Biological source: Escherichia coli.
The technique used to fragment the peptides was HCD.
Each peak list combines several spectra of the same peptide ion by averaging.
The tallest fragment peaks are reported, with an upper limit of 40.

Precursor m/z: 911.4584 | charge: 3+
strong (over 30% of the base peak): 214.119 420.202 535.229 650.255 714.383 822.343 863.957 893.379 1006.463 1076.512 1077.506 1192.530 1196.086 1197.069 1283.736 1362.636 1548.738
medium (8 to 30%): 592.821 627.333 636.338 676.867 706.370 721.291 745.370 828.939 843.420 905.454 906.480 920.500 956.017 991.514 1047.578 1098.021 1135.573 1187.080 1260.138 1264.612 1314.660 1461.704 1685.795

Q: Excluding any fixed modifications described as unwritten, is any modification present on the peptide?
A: Yes. On the peptide: deamidation on N21.

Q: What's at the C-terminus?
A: R, arginine.

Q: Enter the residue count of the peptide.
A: 25 residues.

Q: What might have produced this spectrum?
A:
* NVKPVHQMLHSVGLDALATAN(deam)DMNR: near certain

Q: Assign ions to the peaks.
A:
m/z 214.119: b2
m/z 420.202: y3
m/z 535.229: y4
m/z 592.821: b10++
m/z 627.333: b11-H2O++
m/z 636.338: b11++
m/z 650.255: y5
m/z 676.867: b12-H2O++
m/z 706.370: PVHQML internal
m/z 714.383: b13++
m/z 721.291: y6
m/z 822.343: y7
m/z 863.957: b16++
m/z 893.379: y8
m/z 905.454: precursor-H2O+++
m/z 920.500: b17++
m/z 956.017: b18++
m/z 1006.463: y9
m/z 1047.578: b9
m/z 1077.506: y10
m/z 1098.021: y20++
m/z 1187.080: y22-H2O++
m/z 1192.530: y11
m/z 1196.086: y22++
m/z 1260.138: y23++
m/z 1362.636: y13
m/z 1461.704: y14
m/z 1548.738: y15
m/z 1685.795: y16

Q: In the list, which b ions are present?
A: b2, b9, b10, b11, b13, b16, b17 and b18.

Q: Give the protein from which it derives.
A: Sulfite reductase [NADPH] hemoprotein beta-component (cysI, P17846), residues 129 to 153.